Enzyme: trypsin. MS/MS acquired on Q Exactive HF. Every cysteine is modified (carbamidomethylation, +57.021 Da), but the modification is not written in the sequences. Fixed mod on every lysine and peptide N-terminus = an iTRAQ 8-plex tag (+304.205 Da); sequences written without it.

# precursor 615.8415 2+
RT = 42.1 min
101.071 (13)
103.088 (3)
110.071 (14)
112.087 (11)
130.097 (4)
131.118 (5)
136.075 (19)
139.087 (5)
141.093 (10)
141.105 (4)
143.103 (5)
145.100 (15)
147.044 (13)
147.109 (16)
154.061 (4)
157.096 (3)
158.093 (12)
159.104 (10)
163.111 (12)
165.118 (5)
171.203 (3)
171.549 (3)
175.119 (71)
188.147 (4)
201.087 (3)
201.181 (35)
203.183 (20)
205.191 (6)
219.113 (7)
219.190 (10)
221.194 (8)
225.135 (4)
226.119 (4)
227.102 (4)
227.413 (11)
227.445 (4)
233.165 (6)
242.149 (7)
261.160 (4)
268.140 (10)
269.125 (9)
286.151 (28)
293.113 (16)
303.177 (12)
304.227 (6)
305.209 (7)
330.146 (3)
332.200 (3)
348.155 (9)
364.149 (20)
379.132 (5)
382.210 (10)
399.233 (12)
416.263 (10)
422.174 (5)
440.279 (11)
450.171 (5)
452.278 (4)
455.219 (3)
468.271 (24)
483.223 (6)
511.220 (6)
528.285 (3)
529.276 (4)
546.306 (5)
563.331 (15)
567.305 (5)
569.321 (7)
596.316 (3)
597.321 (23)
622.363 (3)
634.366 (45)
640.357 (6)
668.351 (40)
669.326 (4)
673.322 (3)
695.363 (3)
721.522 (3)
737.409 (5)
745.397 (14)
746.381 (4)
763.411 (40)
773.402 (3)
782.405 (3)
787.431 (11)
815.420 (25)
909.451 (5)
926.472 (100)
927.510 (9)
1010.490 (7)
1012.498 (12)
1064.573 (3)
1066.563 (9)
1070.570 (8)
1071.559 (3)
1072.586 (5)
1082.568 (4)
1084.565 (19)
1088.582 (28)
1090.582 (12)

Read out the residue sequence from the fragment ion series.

The precursor at m/z 615.8415 with charge 2+ has a neutral mass of 1229.668 Da.

Starting from water plus a proton (19.018), the y series reads from the C-terminus:
y1 175.119: +156.101 = R
y2 303.177: +128.058 = Q
y3 416.263: +113.086 = L/I
y4 563.331: +147.068 = F
y5 634.366: +71.035 = A
y6 763.411: +129.045 = E
MH+ exceeds the last y ion by 467.26, corresponding to Y with the terminal +304.21

b series, N-terminal end first, starting from the mass of a proton (1.007):
b1 468.271: +467.264 = Y with the terminal +304.21
b2 597.321: +129.050 = E
b3 668.351: +71.030 = A
b4 815.420: +147.069 = F
End of the b ladder to MH+ - H2O: 397.25 = a stretch of undetermined residues

The peptide assignment is YEAFLQR, for which the calculated mass is 1229.671 Da. The mass differences alone cannot distinguish L from I.

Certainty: confident
Fragment matches:
Imm-Q	101.071
Imm-R-NH3	112.087
Imm-Y	136.075
y1-NH3	158.093
y1	175.119
y2-NH3	286.151
y2	303.177
EAF-H2O internal	330.146
EAF internal	348.155
y6^2	382.210
y3-NH3	399.233
y3	416.263
a1	440.279
b1	468.271
y4-NH3	546.306
y4	563.331
a2	569.321
b2	597.321
y5	634.366
a3	640.357
b3	668.351
y6-H2O	745.397
y6-NH3	746.381
y6	763.411
a4	787.431
b4	815.420